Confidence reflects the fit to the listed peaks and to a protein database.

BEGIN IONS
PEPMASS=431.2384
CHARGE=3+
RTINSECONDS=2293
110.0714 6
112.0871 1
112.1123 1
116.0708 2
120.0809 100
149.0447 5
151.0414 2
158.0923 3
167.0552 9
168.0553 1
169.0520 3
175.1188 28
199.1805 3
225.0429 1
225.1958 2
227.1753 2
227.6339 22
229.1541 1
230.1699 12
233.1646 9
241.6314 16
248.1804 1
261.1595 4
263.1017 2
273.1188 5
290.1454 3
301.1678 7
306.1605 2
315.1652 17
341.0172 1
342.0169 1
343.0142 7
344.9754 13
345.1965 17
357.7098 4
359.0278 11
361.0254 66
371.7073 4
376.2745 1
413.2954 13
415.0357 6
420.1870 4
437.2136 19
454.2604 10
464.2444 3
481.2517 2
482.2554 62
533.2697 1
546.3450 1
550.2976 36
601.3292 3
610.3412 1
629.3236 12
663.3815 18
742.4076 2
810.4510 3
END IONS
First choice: [+229.1629]-DHFLLFDR
Certainty: 99%
Not ruled out: none
Elemental formula: C58[13C]4H91N14[15N]O15 | Calculated mass: 1290.6924 Da | Mass error: +0.8 ppm | Intensity explained: 69% | Bonds covered: 7 of 7 | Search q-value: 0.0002 | Neutral mass: 1290.693 Da | Residues the ladder does not order: none
Identified fragments:
175.1188: y1
290.1454: y2
437.2136: y3
550.2976: y4
663.3815: y5
810.4510: y6
345.1965: b1
482.2554: b2
241.6314: b2++
629.3236: b3
315.1652: b3++
742.4076: b4
371.7073: b4++
158.0923: y1-NH3
273.1188: y2-NH3
420.1870: y3-NH3
533.2697: y4-NH3
464.2444: b2-H2O
306.1605: b3-H2O++
454.2604: a2
601.3292: a3
199.1805: internal LL-CO
227.1753: internal LL
233.1646: internal FL-CO
261.1595: internal FL
263.1017: internal FD
110.0714: Imm-H
112.0871: Imm-R-NH3
120.0809: Imm-F
230.1699: intact tag

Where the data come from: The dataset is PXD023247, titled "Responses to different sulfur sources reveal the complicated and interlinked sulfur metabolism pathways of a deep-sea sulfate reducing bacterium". Organism of origin: Oceanidesulfovibrio marinus. Experimental condition: run type: fraction series; strain: CS1; material: cells. The protease used was trypsin. Acquisition: HCD on Q Exactive Plus.